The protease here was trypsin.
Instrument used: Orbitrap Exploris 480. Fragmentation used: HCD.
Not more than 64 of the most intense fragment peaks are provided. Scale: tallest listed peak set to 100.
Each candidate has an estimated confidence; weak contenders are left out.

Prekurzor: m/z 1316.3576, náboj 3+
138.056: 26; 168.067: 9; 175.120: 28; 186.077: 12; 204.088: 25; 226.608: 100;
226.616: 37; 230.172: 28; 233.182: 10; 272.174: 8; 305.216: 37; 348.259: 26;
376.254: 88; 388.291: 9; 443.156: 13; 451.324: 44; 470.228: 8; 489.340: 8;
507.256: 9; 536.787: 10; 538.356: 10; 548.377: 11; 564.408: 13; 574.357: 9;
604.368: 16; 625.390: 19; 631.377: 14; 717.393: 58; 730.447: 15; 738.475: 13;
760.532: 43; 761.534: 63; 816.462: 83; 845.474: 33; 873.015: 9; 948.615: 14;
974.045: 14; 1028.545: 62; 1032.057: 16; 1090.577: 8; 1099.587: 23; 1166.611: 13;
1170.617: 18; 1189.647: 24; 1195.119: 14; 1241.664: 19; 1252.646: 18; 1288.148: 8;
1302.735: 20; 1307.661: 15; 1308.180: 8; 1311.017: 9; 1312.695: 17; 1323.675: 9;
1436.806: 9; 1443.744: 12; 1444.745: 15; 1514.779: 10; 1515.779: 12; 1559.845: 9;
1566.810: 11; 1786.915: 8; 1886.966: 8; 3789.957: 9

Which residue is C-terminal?
Arginine, i.e. R.

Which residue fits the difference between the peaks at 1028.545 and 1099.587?
The residue mass of alanine (A) is 71.037, which matches the gap of 71.042.

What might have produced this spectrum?
[TMTpro]-APTGVDSTGVIAGEGPGDDK[TMTpro]AMAAAAPDVPLSTSGR, 0.99

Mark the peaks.
y1 = 175.120, intact tag = 305.216, a1 = 348.259, b1 = 376.254, internal PTGVD = 470.228, y5 = 507.256, b3 = 574.357, b4 = 631.377, y7 = 717.393, b5 = 730.447, y8 = 816.462, b6 = 845.474, y17²⁺ = 974.045, y10 = 1028.545, b9 = 1090.577, y11 = 1099.587, y12 = 1170.617, b10 = 1189.647, y13 = 1241.664, b11 = 1302.735, y14 = 1312.695, y15 = 1443.744, y15 M+1 = 1444.745, y16 = 1514.779, y16 M+1 = 1515.779, b14 = 1559.845, b35²⁺ = 1886.966